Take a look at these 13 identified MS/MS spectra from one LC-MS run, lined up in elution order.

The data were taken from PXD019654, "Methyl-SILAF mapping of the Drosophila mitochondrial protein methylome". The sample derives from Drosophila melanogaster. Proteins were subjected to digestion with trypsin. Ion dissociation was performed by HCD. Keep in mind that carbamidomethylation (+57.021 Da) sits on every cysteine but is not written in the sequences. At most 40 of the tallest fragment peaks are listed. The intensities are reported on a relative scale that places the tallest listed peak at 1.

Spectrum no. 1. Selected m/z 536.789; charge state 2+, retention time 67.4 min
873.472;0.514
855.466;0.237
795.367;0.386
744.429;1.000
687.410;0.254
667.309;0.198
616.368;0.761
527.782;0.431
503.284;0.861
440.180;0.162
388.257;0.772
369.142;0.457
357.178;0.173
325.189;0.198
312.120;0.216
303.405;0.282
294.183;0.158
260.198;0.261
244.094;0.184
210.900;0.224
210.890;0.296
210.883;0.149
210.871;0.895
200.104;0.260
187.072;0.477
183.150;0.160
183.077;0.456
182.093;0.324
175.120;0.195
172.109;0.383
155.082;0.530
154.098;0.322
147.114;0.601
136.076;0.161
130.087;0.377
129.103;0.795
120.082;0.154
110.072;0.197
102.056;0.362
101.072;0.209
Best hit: QAEGAIDGALK (confidence 0.99)
Intensity explained: 74%
Peak assignments: y(1) 147.11; y(2) 260.20; y(4) 388.26; y(5) 503.28; y(6) 616.37; y(7) 687.41; y(8) 744.43; y(9) 873.47; b(2) 200.10; y(1)-18 129.10; y(1)-17 130.09; y(9)-18 855.47; b(2)-18 182.09; b(2)-17 183.08; b(3)-17 312.12; b(4)-17 369.14; b(5)-17 440.18; b(7)-18 667.31; b(9)-18 795.37; a(1) 101.07; a(2) 172.11; precursor-18^2 527.78; internal EG 187.07; internal DGA 244.09; internal GAID 357.18; imm(E) 102.06

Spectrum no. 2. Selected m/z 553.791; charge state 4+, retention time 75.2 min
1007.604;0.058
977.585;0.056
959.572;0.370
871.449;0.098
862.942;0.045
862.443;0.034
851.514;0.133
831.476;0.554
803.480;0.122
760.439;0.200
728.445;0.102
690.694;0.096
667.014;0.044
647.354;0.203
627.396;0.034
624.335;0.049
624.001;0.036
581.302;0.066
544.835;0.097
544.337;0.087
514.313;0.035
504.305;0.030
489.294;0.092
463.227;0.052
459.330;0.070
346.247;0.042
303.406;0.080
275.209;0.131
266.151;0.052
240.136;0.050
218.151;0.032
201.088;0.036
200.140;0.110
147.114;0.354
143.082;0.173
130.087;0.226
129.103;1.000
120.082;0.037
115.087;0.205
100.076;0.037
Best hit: AAAEKPAGRPMRYPYTFSAK (confidence 0.90)
Intensity explained: 49%
Peak assignments: y(1) 147.11; y(2) 218.15; y(15)^2 871.45; y(15)^3 581.30; y(16)^3 624.00; y(17)^3 667.01; y(18)^3 690.69; b(2) 143.08; y(1)-18 129.10; y(1)-17 130.09; y(2)-18 200.14; y(15)-18^2 862.44; y(15)-17^2 862.94; a(2) 115.09; imm(F) 120.08; y(16)^3 isotope 624.34
Probably co-isolated: RFTLELAKK, 2+, precursor 553.34. Ions: y(2) 275.21; y(3) 346.25; y(4) 459.33; b(5) 647.35; b(6) 760.44; b(7) 831.48; b(8) 959.57

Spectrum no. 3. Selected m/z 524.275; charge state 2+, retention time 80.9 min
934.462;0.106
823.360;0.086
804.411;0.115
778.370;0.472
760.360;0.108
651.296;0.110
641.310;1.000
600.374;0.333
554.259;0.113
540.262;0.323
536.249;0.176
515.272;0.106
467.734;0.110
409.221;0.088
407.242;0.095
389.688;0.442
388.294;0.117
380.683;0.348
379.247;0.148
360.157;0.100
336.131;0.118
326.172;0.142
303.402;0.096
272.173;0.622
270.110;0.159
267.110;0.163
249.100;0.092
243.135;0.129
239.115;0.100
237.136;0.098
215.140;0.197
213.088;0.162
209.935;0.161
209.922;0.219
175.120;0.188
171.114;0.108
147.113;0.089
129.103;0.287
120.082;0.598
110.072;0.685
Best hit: LGVHTMFSR (confidence 0.99)
Intensity explained: 57%
Peak assignments: y(1) 175.12; y(3) 409.22; y(4) 540.26; y(5) 641.31; y(6) 778.37; y(6)^2 389.69; y(8) 934.46; y(8)^2 467.73; b(2) 171.11; b(4) 407.24; y(6)-18 760.36; y(6)-18^2 380.68; a(4) 379.25; precursor-18^2 515.27; internal VH 237.14; internal HT 239.12; imm(H) 110.07; imm(F) 120.08

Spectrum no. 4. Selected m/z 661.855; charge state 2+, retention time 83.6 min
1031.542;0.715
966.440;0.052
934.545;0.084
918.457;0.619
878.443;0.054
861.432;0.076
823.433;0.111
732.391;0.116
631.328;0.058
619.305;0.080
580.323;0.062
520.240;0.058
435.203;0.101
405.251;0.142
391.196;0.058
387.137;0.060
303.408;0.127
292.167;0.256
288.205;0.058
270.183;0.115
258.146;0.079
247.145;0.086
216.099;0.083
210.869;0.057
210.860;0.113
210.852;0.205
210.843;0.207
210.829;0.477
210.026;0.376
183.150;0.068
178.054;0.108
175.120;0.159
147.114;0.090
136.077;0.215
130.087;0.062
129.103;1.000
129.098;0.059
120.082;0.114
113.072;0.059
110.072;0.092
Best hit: YKIGELVESER (confidence 0.99)
Intensity explained: 38%
Peak assignments: y(1) 175.12; y(3) 391.20; y(4) 520.24; y(5) 619.31; y(6) 732.39; y(7) 861.43; y(8) 918.46; y(9) 1031.54; y(10)^2 580.32; b(2) 292.17; b(3) 405.25; imm(Y) 136.08

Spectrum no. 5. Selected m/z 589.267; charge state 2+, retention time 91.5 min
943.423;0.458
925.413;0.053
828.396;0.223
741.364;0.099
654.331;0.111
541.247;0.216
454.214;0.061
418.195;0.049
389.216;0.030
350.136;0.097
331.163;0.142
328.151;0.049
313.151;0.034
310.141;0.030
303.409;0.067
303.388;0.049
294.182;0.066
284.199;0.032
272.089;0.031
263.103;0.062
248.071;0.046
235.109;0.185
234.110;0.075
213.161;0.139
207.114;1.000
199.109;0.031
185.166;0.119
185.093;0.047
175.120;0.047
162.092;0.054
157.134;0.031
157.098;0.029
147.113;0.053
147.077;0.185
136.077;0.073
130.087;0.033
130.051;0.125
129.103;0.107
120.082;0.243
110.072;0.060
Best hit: SFDSSISCFK (confidence 0.99)
Intensity explained: 67%
Peak assignments: y(1) 147.11; y(2) 294.18; y(3) 454.21; y(4) 541.25; y(5) 654.33; y(6) 741.36; y(7) 828.40; y(8) 943.42; b(2) 235.11; b(3) 350.14; y(1)-18 129.10; y(1)-17 130.09; y(8)-18 925.41; a(2) 207.11; internal SC 248.07; internal FD 263.10; imm(F) 120.08

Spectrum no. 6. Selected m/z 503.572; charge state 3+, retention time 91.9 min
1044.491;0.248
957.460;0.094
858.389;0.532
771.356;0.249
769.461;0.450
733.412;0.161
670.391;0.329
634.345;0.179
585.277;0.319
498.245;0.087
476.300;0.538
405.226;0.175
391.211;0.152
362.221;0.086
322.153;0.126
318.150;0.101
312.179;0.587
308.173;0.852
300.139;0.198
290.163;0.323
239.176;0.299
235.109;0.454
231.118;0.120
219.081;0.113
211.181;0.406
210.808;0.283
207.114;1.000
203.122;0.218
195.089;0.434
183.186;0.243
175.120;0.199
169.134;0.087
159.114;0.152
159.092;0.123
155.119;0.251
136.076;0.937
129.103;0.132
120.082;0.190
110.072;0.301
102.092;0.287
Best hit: AYVMSVSWSADHR (confidence 0.99)
Intensity explained: 49%
Peak assignments: y(1) 175.12; y(2) 312.18; y(4) 498.25; y(5) 585.28; y(6) 771.36; y(7) 858.39; y(8) 957.46; y(9) 1044.49; b(2) 235.11; a(2) 207.11; internal VM-28 203.12; internal MS 219.08; internal VM 231.12; internal VMS-18 300.14; internal VMS 318.15; imm(H) 110.07; imm(Y) 136.08; imm(W) 159.09

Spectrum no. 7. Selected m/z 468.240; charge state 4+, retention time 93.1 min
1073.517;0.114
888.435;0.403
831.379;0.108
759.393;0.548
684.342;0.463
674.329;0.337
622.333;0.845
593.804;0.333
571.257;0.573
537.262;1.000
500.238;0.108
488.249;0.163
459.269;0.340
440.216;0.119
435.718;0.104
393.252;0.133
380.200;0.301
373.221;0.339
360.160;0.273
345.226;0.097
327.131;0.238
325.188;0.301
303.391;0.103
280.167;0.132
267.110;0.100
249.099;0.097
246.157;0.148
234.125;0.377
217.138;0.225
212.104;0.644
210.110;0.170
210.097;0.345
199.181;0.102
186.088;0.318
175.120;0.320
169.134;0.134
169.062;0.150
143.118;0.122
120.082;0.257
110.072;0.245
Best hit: IMDPNIIGQEHYNVAR (confidence 0.99)
Intensity explained: 74%
Peak assignments: y(1) 175.12; y(2) 246.16; y(3) 345.23; y(4) 459.27; y(5) 622.33; y(6) 759.39; y(6)^2 380.20; y(7) 888.44; y(9) 1073.52; y(9)^2 537.26; y(10)^2 593.80; b(3) 360.16; b(5) 571.26; b(6) 684.34; y(7)-18^2 435.72; y(8)-17^2 500.24; a(2) 217.14; internal GQ 186.09; internal PN 212.10; internal EH-18 249.10; internal EH 267.11; internal PNI 325.19; internal DPN 327.13; internal DPNI 440.22; imm(H) 110.07

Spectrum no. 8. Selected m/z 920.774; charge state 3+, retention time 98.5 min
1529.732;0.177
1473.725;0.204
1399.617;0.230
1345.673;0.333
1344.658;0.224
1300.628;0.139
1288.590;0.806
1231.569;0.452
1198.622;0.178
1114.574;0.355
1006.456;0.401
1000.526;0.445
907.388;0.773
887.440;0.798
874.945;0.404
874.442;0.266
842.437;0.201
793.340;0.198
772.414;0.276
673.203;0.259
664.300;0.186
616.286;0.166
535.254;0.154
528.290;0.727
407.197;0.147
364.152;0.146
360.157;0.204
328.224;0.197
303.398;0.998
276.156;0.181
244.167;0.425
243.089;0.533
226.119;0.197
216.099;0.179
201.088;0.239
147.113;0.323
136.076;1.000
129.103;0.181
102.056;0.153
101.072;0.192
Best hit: RTVGNPFDLNTEQGPQVNEEQMEK (confidence 0.99)
Intensity explained: 62%
Peak assignments: y(1) 147.11; y(2) 276.16; y(3) 407.20; y(4) 535.25; y(5) 664.30; y(6) 793.34; y(7) 907.39; y(8) 1006.46; y(10) 1231.57; y(10)^2 616.29; y(11) 1288.59; b(5) 528.29; b(7) 772.41; b(8) 887.44; b(9) 1000.53; b(10) 1114.57; b(12) 1344.66; b(14) 1529.73; y(1)-18 129.10; y(12)-17 1399.62; internal NT 216.10; internal PQ 226.12; internal PFD 360.16; imm(Q) 101.07; imm(E) 102.06; b(12) isotope 1345.67

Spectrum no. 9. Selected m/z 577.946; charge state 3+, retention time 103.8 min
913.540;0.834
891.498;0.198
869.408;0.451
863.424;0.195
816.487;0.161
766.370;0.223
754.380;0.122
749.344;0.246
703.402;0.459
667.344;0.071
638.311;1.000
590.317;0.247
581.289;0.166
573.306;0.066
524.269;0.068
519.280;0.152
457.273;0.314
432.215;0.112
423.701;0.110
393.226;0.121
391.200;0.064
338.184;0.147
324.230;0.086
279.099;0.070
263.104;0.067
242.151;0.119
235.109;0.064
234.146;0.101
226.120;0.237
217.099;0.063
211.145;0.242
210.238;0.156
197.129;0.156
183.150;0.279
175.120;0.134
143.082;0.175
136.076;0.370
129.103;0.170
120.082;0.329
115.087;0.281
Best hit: KFDSLYDPQGGMAFR (confidence 0.99)
Intensity explained: 49%
Peak assignments: y(1) 175.12; y(3) 393.23; y(4) 524.27; y(5) 581.29; y(6) 638.31; y(7) 766.37; y(8) 863.42; y(8)^2 432.22; b(3) 391.20; b(6) 754.38; b(7) 869.41; y(7)-17 749.34; y(8)-17^2 423.70; b(5)-18 573.31; internal PQ 226.12; internal FD-28 235.11; internal FD 263.10; internal YD 279.10; imm(F) 120.08; imm(Y) 136.08
Probably co-isolated: AAVPLLAGVESK, 2+, precursor 577.85. Ions: b(2) 143.08; y(2) 234.15; b(3) 242.15; y(5) 519.28; y(6) 590.32; y(7) 703.40; y(8) 816.49; y(9) 913.54

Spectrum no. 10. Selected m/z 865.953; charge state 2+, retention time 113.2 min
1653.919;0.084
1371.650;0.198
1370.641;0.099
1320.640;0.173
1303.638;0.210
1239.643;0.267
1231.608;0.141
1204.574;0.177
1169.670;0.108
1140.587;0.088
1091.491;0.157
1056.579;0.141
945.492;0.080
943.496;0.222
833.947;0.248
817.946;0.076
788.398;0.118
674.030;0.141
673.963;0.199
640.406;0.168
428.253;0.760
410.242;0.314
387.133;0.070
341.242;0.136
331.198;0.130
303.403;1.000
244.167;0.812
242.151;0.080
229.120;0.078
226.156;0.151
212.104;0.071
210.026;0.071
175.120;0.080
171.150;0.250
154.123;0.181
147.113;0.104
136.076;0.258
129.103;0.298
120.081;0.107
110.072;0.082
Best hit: KGM(ox)NDLLGMDLVPSPK (confidence 0.99)
Intensity explained: 55%
Peak assignments: y(1) 147.11; y(2) 244.17; y(3) 331.20; y(4) 428.25; y(6) 640.41; y(9) 943.50; y(10) 1056.58; y(11) 1169.67; b(7) 788.40; b(10) 1091.49; b(11) 1204.57; b(12) 1303.64; y(1)-18 129.10; y(2)-18 226.16; y(4)-18 410.24; b(12)-64 1239.64; precursor-64^2 833.95; internal DL 229.12

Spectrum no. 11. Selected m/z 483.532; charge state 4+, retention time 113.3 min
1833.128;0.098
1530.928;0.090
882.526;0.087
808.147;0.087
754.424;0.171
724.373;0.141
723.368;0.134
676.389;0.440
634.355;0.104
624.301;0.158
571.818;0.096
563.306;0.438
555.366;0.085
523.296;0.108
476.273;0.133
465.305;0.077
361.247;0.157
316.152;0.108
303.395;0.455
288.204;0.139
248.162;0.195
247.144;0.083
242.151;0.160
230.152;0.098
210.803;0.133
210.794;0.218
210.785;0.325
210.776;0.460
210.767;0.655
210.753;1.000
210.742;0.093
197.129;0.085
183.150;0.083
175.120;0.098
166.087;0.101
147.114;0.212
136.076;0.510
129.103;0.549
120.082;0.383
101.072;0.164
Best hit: KNGGVGQLKYPLLSDLTK (confidence 0.99)
Intensity explained: 39%
Peak assignments: y(1) 147.11; y(2) 248.16; y(3) 361.25; y(4) 476.27; y(5) 563.31; y(6) 676.39; b(8) 754.42; b(9) 882.53; b(10)^2 523.30; b(11)^2 571.82; y(1)-18 129.10; y(2)-18 230.15; internal LSD 316.15; imm(Q) 101.07; imm(Y) 136.08

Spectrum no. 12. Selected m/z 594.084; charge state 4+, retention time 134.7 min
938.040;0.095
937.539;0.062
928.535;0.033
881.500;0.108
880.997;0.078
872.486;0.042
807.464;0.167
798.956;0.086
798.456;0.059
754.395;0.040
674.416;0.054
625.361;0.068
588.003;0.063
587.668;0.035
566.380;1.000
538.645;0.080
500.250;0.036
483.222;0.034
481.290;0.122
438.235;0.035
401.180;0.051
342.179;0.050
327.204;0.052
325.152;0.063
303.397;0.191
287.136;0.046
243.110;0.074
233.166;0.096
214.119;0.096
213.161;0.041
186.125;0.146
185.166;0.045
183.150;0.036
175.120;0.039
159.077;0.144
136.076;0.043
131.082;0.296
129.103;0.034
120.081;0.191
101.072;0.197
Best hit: SAQNVIFPILVAERDREFLR (confidence 0.90)
Intensity explained: 50%
Peak assignments: y(1) 175.12; y(13)^2 807.46; y(13)^3 538.65; y(14)^2 881.00; y(14)^3 587.67; y(15)^2 937.54; y(15)^3 625.36; b(2) 159.08; b(3) 287.14; b(4) 401.18; b(5) 500.25; y(13)-18^2 798.46; y(13)-17^2 798.96; y(14)-17^2 872.49; y(15)-18^2 928.54; b(5)-17 483.22; a(2) 131.08; internal NVI 327.20; internal QNV 342.18; imm(Q) 101.07; imm(F) 120.08; y(14)^3 isotope 588.00; y(14)^2 isotope 881.50; y(15)^2 isotope 938.04

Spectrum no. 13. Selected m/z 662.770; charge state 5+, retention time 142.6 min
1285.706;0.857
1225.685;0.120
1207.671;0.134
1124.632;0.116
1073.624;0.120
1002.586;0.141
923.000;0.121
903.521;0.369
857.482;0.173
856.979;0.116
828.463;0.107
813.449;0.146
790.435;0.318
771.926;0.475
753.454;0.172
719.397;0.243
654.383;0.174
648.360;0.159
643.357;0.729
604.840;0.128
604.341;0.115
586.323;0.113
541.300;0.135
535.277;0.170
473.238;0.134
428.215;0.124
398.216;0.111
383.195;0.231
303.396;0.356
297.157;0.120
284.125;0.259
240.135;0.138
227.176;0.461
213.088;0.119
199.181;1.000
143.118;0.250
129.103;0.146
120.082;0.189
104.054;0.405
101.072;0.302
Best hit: LIAENLVKDGATLQMGIGSIPDAVLAALHNHK (confidence 0.99)
Intensity explained: 85%
Peak assignments: y(3) 398.22; y(4) 535.28; y(5) 648.36; y(6) 719.40; y(7) 790.44; y(8) 903.52; y(9) 1002.59; y(10) 1073.62; y(12) 1285.71; y(12)^2 643.36; y(15)^2 771.93; y(16)^2 828.46; y(17)^2 856.98; b(2) 227.18; b(5) 541.30; b(6) 654.38; b(7) 753.45; b(11) 1124.63; b(12) 1225.69; y(1)-18 129.10; y(11)-17^2 586.32; b(12)-18 1207.67; b(12)-18^2 604.34; a(2) 199.18; internal PD 213.09; internal PDA 284.13; internal PDAV 383.20; internal IAEN 428.22; imm(Q) 101.07; imm(M) 104.05; b(12)-18^2 isotope 604.84; y(17)^2 isotope 857.48